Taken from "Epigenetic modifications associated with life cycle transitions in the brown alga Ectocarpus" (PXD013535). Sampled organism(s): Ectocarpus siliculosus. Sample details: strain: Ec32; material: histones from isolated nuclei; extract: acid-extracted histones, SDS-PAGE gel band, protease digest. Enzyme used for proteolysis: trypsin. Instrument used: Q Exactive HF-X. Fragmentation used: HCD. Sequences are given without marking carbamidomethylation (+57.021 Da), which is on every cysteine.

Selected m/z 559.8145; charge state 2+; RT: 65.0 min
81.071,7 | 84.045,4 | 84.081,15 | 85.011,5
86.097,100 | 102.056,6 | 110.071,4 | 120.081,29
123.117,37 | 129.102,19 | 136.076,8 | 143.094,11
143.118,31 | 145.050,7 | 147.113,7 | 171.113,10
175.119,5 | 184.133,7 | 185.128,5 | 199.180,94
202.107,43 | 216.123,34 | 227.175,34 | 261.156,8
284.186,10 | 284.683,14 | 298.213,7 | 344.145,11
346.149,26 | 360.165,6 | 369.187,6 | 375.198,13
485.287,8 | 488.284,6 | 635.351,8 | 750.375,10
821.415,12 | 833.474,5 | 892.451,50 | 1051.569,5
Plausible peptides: {"LIAADFLNGGK": 0.99}
PTMs: none; Molecular formula: C51H83N13O15; Monoisotopic mass: 1117.6132 Da; Taxon: Ectocarpus siliculosus
Fragment annotation:
84.081 → imm K-17
86.097 → imm L/I
120.081 → imm F
129.102 → y1-18
147.113 → y1
185.128 → internal-IA
199.180 → a2
227.175 → b2
261.156 → y3
298.213 → b3
375.198 → y4
488.284 → y5
635.351 → y6
750.375 → y7
821.415 → y8
892.451 → y9